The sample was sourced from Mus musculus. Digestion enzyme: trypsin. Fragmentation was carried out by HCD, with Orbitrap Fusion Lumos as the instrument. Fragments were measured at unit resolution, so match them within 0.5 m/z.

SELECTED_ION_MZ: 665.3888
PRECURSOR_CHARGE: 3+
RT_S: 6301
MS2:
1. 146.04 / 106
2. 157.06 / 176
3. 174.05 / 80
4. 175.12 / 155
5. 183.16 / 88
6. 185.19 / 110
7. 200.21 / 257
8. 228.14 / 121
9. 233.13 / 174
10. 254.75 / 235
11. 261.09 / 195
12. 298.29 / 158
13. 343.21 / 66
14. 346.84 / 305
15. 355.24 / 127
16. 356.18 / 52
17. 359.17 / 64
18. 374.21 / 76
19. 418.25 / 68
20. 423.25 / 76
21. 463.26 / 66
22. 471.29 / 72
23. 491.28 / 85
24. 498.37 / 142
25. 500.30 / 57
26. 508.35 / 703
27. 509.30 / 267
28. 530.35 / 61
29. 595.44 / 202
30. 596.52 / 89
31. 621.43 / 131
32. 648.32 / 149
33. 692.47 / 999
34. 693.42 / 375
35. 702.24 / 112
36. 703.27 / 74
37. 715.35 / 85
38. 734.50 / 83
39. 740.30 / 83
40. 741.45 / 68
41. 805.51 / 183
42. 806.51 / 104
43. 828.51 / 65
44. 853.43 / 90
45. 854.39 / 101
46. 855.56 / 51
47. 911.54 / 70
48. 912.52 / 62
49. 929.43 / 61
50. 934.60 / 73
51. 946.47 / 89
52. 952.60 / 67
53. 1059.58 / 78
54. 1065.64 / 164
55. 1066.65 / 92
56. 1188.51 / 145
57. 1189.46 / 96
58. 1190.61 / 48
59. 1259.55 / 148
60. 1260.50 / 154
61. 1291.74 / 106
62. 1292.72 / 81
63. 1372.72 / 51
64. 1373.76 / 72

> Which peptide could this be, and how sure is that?
ALSQAMLLTPYLPPPLLR
P(correct): 99%
Other contenders: none

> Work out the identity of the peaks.
- 157.06: a2 or y1-H2O
- 175.12: y1
- 185.19: b2
- 298.29: y5^2
- 346.84: y6^2
- 471.29: b5
- 498.37: y4
- 595.44: y5
- 596.52: y5 iso1
- 692.47: y6
- 693.42: y6 iso1
- 715.35: b7
- 805.51: y7
- 806.51: y7 iso1
- 828.51: b8
- 854.39: b16^2
- 911.54: b9-H2O
- 929.43: b9
- 1065.64: y9
- 1066.65: y9 iso1

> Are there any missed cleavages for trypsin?
None present.

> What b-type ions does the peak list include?
b2, b5, b7, b8, b9 and b16.

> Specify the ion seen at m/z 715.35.
The signal at m/z 715.35 is annotated b7: the first 7 residues (ALSQAML), charge 1+.